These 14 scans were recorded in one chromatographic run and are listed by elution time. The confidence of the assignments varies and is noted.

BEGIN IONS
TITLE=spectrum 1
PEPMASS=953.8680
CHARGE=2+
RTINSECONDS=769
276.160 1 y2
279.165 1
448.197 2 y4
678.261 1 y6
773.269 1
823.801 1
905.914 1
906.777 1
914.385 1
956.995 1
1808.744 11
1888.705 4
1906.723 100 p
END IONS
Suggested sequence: YVTKPNS[Phospho]DDEDDGDEK
Estimated probability: 40%
Runners-up: YVT[Phospho]KPNSDDEDDGDEK [15%]; other [45%]
The doubt is over which residue is modified.

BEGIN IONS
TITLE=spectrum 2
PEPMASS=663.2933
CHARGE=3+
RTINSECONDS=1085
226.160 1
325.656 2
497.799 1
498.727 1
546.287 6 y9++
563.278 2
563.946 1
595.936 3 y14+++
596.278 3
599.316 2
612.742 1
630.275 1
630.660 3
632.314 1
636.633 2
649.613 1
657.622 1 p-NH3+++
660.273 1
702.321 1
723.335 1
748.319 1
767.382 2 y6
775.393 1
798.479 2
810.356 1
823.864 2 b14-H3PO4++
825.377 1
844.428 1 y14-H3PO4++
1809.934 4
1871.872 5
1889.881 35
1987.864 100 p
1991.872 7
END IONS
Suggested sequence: SDQRENS[Phospho]PVQSIRS[Phospho]PK
Estimated probability: 65%
Runners-up: S[Phospho]DQRENSPVQSIRS[Phospho]PK [15%]; SDQRENS[Phospho]PVQS[Phospho]IRSPK [5%]; other [15%]
The doubt is over which residue is modified.

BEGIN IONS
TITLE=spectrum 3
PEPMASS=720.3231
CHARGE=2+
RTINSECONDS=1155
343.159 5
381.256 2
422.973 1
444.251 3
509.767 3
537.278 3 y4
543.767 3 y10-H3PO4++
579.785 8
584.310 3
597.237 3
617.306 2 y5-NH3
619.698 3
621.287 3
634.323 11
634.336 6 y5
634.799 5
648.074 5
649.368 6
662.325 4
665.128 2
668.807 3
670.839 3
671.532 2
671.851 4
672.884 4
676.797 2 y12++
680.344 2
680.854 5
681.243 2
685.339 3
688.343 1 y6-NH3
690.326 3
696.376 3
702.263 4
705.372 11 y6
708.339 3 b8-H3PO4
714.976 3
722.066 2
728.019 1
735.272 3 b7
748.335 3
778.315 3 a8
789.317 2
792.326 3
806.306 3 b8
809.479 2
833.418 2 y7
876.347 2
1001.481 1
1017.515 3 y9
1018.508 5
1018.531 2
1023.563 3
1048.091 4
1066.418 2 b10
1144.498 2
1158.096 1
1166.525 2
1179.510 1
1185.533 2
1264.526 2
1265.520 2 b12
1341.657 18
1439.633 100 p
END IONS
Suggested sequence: SPAS[Phospho]PSQAPYAQR
Estimated probability: 85%
Runners-up: other [15%]

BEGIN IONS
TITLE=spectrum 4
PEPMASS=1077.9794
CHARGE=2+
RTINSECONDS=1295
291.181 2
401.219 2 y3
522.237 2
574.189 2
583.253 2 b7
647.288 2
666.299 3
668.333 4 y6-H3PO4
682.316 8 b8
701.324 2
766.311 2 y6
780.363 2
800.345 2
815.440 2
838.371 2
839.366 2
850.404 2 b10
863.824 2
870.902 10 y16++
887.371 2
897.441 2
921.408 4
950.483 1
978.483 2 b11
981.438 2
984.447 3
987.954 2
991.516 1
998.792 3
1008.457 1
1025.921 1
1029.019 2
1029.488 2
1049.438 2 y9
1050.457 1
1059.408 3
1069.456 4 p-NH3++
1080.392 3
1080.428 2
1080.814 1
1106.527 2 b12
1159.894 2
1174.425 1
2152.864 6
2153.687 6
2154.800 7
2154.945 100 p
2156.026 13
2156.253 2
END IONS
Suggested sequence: GGQGDPAVPAQQPADPST[Phospho]PER
Estimated probability: 60%
Runners-up: GGQGDPAVPAQQPADPS[Phospho]TPER [30%]
The doubt is over which residue is modified.

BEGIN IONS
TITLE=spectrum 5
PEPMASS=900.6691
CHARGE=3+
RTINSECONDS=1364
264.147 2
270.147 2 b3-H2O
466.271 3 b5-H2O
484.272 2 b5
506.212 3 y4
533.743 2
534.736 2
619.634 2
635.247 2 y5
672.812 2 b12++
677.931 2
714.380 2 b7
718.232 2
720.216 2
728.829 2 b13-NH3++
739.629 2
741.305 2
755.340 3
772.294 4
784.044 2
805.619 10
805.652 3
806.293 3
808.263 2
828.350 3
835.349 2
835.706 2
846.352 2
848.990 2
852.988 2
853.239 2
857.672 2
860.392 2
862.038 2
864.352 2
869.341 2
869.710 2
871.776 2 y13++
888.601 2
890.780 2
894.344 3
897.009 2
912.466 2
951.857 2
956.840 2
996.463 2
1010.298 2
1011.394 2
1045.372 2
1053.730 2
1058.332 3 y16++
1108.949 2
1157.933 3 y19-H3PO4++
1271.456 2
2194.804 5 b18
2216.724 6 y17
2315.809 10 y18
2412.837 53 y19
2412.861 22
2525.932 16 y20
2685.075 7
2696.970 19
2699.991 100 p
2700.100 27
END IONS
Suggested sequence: SSLPVTEDEKEEES[Phospho]S[Phospho]EEEDEDK
Estimated probability: 90%

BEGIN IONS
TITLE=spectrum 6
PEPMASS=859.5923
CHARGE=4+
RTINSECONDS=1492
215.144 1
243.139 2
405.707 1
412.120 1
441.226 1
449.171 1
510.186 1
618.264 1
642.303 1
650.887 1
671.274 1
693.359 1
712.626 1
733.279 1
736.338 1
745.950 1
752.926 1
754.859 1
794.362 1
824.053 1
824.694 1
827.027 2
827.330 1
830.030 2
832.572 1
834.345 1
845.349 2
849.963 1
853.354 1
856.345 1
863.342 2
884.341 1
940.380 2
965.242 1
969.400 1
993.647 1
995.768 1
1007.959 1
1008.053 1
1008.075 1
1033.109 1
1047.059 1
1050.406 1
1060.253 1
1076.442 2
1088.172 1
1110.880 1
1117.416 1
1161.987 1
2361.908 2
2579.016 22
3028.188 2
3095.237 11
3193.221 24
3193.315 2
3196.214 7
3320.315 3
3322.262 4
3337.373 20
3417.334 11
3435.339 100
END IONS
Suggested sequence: none found

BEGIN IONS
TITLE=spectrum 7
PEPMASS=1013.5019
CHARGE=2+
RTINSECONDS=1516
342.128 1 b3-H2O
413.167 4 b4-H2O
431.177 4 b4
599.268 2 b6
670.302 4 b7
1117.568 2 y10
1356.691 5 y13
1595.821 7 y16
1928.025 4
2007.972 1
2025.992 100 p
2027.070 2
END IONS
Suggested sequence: [Acetyl]-SETAPAAPAAPAPAEKT[Phospho]PVK
Estimated probability: 60%
Runners-up: other [40%]

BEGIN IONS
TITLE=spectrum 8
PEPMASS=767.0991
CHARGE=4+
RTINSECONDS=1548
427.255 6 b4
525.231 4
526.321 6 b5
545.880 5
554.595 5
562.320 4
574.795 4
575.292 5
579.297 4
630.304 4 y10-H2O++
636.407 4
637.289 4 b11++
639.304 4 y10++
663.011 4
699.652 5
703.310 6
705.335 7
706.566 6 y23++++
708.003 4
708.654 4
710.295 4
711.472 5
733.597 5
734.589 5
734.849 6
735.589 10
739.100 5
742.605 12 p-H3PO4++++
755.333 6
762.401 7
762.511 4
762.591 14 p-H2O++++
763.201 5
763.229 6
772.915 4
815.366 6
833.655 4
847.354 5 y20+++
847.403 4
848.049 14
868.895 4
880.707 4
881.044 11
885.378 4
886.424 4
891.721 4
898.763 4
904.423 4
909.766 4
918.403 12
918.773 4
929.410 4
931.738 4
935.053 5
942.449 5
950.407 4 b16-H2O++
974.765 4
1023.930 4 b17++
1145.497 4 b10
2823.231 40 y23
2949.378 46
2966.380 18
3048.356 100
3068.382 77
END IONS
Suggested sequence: EIAIVHS[Phospho]DAEKEQEEEEQKQEMEVK
Estimated probability: 90%

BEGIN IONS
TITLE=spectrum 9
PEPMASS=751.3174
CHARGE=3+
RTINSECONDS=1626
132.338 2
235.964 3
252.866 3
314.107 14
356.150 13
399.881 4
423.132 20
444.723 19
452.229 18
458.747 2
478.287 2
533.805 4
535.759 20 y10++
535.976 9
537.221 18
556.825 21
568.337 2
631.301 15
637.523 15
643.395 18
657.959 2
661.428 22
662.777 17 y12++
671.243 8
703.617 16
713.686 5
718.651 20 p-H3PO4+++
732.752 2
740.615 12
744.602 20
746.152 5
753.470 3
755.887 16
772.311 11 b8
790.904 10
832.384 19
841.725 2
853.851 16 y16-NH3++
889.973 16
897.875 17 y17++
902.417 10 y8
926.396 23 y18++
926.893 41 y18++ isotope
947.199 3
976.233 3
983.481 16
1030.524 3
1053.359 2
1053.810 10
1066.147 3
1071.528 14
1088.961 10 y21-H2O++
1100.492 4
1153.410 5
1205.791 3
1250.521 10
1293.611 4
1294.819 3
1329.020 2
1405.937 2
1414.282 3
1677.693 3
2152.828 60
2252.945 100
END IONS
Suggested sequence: GDDLGAQDGVSS[Phospho]PAAS[Phospho]PGHVVR
Estimated probability: 70%
Runners-up: GDDLGAQDGVS[Phospho]SPAAS[Phospho]PGHVVR [20%]
The doubt is over which residue is modified.

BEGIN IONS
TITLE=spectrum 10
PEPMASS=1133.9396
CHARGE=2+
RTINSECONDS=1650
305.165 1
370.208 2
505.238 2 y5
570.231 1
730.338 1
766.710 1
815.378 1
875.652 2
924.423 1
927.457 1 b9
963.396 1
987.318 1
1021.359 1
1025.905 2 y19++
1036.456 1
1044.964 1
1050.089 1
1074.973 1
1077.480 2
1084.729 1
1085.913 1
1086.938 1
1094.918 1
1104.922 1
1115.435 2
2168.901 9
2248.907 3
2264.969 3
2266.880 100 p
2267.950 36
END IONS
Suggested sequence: SEPSGEINIDS[Phospho]SGET[Phospho]VGSGER
Estimated probability: 10%
Runners-up: SEPSGEINIDS[Phospho]S[Phospho]GETVGSGER [10%]; SEPSGEINIDSS[Phospho]GET[Phospho]VGSGER [5%]; SEPS[Phospho]GEINIDSSGET[Phospho]VGSGER [5%]; other [70%]
The doubt is over which residue is modified.

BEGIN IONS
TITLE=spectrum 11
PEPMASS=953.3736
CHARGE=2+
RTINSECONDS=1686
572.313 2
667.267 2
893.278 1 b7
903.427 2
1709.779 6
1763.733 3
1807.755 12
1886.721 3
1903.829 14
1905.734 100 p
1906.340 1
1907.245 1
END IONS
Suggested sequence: TRTS[Phospho]S[Phospho]EASMDAAYLDK
Estimated probability: 15%
Runners-up: TRT[Phospho]SS[Phospho]EASMDAAYLDK [10%]; TRT[Phospho]S[Phospho]SEASMDAAYLDK [10%]; T[Phospho]RTSS[Phospho]EASMDAAYLDK [5%]; other [60%]
The doubt is over which residue is modified.

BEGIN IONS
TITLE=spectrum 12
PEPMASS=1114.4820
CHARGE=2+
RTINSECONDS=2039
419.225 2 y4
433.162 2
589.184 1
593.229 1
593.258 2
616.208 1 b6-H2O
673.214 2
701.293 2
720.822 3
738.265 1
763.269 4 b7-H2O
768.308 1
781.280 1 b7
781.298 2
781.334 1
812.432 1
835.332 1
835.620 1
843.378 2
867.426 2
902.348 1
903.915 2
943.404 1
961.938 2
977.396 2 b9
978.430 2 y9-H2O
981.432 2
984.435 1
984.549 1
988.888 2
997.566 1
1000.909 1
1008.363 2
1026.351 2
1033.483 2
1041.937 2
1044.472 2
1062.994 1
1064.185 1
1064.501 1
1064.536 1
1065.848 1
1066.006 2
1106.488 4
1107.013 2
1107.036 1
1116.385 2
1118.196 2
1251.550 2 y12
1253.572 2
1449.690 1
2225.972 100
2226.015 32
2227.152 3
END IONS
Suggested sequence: AAEC[Carbamidomethyl]SDFPVPSAEGT[Phospho]PIQGSK
Estimated probability: 55%
Runners-up: other [45%]

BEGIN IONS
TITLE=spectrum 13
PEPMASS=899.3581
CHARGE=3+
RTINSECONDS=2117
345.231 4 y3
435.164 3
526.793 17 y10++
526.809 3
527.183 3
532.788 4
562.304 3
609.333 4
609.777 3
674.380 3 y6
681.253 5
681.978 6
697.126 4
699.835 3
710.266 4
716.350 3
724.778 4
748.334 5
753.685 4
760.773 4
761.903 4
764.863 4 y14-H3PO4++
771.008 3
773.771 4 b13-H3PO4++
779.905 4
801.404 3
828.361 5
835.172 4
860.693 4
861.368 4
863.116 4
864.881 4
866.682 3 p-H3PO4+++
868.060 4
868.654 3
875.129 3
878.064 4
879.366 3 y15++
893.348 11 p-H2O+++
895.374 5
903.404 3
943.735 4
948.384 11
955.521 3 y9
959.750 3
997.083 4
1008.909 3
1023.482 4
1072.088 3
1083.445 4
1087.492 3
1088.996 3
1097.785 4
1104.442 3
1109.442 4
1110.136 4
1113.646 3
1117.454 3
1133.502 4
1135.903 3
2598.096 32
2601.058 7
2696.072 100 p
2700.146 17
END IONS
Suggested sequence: NRS[Phospho]PSDSDMEDYS[Phospho]PPPSLSEVAR
Estimated probability: 45%
Runners-up: NRSPSDS[Phospho]DMEDYS[Phospho]PPPSLSEVAR [15%]; NRSPS[Phospho]DSDMEDYS[Phospho]PPPSLSEVAR [15%]; other [25%]
The doubt is over which residue is modified.

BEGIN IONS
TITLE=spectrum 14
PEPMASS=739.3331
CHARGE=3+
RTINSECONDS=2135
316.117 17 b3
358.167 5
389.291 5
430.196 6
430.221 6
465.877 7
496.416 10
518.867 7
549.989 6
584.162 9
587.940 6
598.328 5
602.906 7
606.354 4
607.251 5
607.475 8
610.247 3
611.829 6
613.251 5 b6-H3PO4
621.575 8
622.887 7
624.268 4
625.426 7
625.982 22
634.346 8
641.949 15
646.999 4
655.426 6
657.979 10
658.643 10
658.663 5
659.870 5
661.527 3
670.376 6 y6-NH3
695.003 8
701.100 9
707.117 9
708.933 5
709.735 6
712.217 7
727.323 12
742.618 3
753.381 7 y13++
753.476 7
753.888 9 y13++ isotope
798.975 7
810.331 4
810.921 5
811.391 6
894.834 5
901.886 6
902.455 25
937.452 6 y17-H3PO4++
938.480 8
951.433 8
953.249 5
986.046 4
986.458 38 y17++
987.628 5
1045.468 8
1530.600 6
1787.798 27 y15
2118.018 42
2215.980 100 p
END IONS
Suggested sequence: DEALS[Phospho]DGDDLRDFPSDLKK
Estimated probability: 60%
Runners-up: other [40%]

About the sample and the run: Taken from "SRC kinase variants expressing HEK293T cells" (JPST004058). Organism of origin: Homo sapiens. Lysate digested with EasyPep Mini kit; phosphopeptides enriched with High-Select TiO2 kit; LC-MS/MS. Sample details: strain: HEK293T; material: cell lysate; extract: TiO2 phosphopeptide enrichment; genotype: GFP only (control). The enzyme used for digestion was trypsin.